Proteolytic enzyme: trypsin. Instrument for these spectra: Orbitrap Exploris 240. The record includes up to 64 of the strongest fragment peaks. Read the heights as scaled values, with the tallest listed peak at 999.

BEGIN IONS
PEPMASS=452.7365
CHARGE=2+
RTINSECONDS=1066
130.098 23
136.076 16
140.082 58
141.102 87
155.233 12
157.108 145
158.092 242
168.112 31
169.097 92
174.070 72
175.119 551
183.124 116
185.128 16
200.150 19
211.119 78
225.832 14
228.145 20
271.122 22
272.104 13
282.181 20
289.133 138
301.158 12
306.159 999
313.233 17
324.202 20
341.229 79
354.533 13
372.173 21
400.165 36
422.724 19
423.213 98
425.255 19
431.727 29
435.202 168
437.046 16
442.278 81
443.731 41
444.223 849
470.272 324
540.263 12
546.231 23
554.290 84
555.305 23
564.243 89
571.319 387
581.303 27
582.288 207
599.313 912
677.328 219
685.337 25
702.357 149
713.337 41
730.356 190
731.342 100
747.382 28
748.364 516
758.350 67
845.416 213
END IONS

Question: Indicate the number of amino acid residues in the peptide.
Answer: The peptide is 7 residues long.

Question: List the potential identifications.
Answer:
* RALEEMR 0.99

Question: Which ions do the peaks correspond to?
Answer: 306.159 is y2, 599.313 is b5, 444.223 is parent-NH3²⁺, 175.119 is y1, 748.364 is y6, 571.319 is a5, 470.272 is b4, 158.092 is y1-NH3, 677.328 is y5, 582.288 is b5-NH3, 730.356 is b6, 435.202 is y3, 702.357 is a6, 157.108 is y1-H2O, 289.133 is y2-NH3, 731.342 is y6-NH3, 564.243 is y4, 442.278 is a4, 341.229 is b3, 211.119 is b2-NH3, 443.731 is parent-H2O²⁺, 581.303 is b5-H2O, 546.231 is y4-H2O, 372.173 is int. LEE, 228.145 is b2, 324.202 is b3-NH3, 200.150 is a2, 313.233 is a3, 185.128 is int. AL

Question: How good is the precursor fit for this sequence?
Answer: The expected m/z is 452.7371, making the error -1.3 ppm.